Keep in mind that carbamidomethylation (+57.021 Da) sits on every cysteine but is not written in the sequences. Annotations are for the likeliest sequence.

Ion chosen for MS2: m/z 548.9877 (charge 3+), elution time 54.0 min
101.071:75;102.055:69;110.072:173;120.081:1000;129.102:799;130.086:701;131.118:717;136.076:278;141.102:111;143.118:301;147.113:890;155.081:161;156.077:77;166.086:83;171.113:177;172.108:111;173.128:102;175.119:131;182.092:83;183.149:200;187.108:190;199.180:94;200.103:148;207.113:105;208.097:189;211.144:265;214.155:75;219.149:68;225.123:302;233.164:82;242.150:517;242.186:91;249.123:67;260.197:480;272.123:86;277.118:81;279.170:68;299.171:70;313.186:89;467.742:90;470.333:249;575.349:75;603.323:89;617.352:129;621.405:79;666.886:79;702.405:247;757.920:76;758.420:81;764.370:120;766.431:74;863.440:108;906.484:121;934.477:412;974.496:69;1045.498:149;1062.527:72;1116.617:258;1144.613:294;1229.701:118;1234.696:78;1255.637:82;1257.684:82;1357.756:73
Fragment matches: 101.07 imm(Q), 102.06 imm(E), 120.08 imm(F), 129.10 y1-H2O, 130.09 y1-NH3, 136.08 imm(Y), 143.12 int(AV-CO), 147.11 y1, 171.11 int(AV), 172.11 int(QA-CO), 183.15 int(PL-CO), 200.10 int(QA), 211.14 int(PL), 214.16 a2, 225.12 b2-NH3, 242.15 b2, 242.19 y2-H2O, 249.12 int(FE-CO), 260.20 y2, 277.12 int(FE), 299.17 int(QAV), 313.19 b3, 470.33 y4, 617.35 y10^2, 666.89 y11^2, 702.41 y12^2, 757.92 y13-NH3^2, 758.42 y13-NH3^2+i, 766.43 y13^2, 1255.64 b11-NH3
Candidate: IQAVFERPYAPLLK
How sure: 99%
Precursor mass error: +0.8 ppm | Backbone bonds with an ion: 7 of 13 | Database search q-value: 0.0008 | Protein match: acid phosphatase (Synpcc7942_0787, Q31Q50) | Species: Synechococcus elongatus | Measured neutral mass: 1643.941 Da | Stretches of unproven order: F5-A10, P11-L12

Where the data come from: Sample: Synechococcus elongatus PCC 7942 = FACHB-805. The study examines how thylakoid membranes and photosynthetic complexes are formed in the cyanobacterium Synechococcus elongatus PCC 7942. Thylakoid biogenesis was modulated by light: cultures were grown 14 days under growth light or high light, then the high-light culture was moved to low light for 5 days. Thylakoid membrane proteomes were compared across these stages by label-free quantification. The sample: strain: PCC 7942; material: isolated thylakoid membranes; genotype: wild type; medium: BG11; treatment: growth light (40 µmol photons m-2 s-1); time: 14 days. Proteins were proteolysed with trypsin. Source instrument: Q Exactive.